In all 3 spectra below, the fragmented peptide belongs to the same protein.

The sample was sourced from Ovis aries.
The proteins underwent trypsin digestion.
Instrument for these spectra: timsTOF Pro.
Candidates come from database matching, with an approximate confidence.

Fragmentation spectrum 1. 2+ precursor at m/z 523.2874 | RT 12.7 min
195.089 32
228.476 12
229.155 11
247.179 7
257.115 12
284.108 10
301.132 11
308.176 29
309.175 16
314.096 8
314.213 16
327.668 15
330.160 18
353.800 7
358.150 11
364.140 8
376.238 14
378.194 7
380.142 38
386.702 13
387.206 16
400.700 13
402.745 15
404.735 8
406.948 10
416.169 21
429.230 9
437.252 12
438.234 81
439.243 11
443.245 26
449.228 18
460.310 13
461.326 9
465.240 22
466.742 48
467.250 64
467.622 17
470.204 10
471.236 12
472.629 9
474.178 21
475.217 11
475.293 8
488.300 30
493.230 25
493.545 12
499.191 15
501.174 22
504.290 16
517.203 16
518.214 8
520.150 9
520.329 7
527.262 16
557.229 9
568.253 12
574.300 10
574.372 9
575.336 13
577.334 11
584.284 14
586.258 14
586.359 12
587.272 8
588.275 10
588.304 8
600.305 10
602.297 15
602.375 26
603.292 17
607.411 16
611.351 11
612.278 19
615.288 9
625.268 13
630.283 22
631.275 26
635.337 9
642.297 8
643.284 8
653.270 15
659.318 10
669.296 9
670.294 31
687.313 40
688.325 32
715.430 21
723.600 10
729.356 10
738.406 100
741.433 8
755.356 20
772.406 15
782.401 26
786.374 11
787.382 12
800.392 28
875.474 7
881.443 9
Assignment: LGHYDTLVK
How sure: confident, 99%
Annotated peaks: 460.310 [y4] | 575.336 [y5] | 738.406 [y6] | 875.474 [y7] | 438.234 [y7(2+)] | 466.742 [y8(2+)] | 308.176 [b3] | 471.236 [b4] | 586.258 [b5] | 687.313 [b6] | 800.392 [b7] | 400.700 [b7(2+)] | 229.155 [y2-17] | 429.230 [y7-18(2+)] | 568.253 [b5-18] | 669.296 [b6-18] | 881.443 [b8-18] | 659.318 [a6] | 358.150 [GHY internal] | 380.142 [YDT internal] | 493.230 [YDTL internal] | 517.203 [HYDT internal]

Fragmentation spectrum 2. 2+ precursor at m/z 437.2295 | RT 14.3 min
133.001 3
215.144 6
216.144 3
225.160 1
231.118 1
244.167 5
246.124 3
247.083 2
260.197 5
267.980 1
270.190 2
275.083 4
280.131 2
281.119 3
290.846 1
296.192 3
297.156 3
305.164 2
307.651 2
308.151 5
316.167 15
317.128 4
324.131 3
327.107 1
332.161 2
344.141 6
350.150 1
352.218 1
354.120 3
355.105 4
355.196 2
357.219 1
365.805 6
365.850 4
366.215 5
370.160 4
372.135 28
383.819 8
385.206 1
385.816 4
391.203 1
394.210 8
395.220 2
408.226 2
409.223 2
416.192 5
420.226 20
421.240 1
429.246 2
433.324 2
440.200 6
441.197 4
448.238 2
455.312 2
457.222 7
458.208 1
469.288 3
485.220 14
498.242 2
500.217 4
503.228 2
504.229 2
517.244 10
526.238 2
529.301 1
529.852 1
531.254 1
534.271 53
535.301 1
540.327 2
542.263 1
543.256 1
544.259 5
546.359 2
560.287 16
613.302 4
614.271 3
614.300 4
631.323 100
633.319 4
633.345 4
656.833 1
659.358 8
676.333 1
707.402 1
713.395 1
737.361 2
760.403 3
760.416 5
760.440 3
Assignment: ELPNC[Carbamidomethyl]LK
How sure: confident, 98%
Annotated peaks: 260.197 [y2] | 420.226 [y3] | 534.271 [y4] | 631.323 [y5] | 316.167 [y5(2+)] | 517.244 [y4-17] | 614.300 [y5-17] | 307.651 [y5-17(2+)] | 275.083 [NC[Carbamidomethyl] internal] | 372.135 [PNC[Carbamidomethyl] internal] | 485.220 [LPNC[Carbamidomethyl] internal]

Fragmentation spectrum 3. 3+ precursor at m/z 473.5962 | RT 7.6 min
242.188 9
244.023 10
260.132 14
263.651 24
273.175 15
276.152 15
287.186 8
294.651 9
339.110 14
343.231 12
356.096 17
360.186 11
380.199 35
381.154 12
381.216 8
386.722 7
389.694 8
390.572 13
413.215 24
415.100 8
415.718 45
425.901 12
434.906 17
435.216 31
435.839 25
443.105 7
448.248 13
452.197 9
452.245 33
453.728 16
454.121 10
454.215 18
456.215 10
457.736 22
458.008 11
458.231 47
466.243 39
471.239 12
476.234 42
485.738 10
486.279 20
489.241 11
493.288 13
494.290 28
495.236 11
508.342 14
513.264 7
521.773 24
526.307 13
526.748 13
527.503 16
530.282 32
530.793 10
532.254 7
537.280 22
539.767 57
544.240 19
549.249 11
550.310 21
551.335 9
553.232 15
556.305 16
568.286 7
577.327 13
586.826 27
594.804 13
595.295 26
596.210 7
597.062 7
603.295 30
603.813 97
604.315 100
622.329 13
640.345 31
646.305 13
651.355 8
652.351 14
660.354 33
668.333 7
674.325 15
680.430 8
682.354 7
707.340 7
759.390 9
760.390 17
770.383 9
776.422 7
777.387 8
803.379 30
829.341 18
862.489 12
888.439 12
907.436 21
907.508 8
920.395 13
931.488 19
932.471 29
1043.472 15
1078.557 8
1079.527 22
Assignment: VLKTAHENIHKE
How sure: confident, 99%
Annotated peaks: 276.152 [y2] | 413.215 [y3] | 526.307 [y4] | 263.651 [y4(2+)] | 640.345 [y5] | 453.728 [y7(2+)] | 489.241 [y8(2+)] | 539.767 [y9(2+)] | 603.813 [y10(2+)] | 660.354 [y11(2+)] | 622.329 [y5-18] | 888.439 [y7-18] | 594.804 [y10-18(2+)] | 595.295 [y10-17(2+)] | 651.355 [y11-18(2+)] | 381.216 [b7-18(2+)] | 343.231 [LKT internal] | 493.288 [NIHK internal] | 604.315 [y10(2+) 13C]

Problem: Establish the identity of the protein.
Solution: Protein S100 (JEQ12_000892, A0A836D6Y9).

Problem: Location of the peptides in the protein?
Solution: LGHYDTLVK (22-30), ELPNCLK (40-46), VLKTAHENIHKE (81-92).

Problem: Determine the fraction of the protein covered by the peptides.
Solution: Of 92 residues, they cover 28 (30%).